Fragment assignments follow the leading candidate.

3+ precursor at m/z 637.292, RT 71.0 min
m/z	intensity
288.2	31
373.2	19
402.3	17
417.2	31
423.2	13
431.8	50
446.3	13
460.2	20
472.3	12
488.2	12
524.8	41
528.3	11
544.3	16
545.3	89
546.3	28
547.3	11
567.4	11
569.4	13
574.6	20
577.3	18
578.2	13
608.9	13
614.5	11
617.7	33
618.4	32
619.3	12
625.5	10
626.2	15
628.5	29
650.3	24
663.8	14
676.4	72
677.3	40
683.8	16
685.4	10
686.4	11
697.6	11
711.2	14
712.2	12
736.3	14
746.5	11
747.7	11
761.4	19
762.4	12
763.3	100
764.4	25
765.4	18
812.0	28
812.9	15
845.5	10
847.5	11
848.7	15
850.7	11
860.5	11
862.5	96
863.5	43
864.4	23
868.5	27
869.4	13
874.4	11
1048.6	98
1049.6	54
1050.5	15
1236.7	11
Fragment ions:
288.2  y2
417.2  y3
431.8  b7++
460.2  b8++
524.8  y8++ or b9++
528.3  y4-NH3
545.3  y4
546.3  y4 iso1
574.6  y9++
608.9  b10-H2O++
617.7  b10++
650.3  b5
676.4  y5
677.3  y5 iso1
747.7  b12++
763.3  b6
764.4  b6 iso1
812.0  b13++
845.5  y6-NH3
862.5  y6 or b7
868.5  b14++
1048.6  y8
1049.6  y8 iso1
Best hit: M[Oxidation]MEQNLVGEWMQEIR
Posterior probability: 0.55
Also possible: MM[Oxidation]EQNLVGEWMQEIR, probability 0.40
Species: Cutibacterium granulosum

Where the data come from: The specimen is from Cutibacterium granulosum DSM 20700. The proteins underwent trypsin digestion. Data were collected with CID fragmentation on Orbitrap Fusion Lumos. MS2 resolution: low (0.5 m/z tolerance).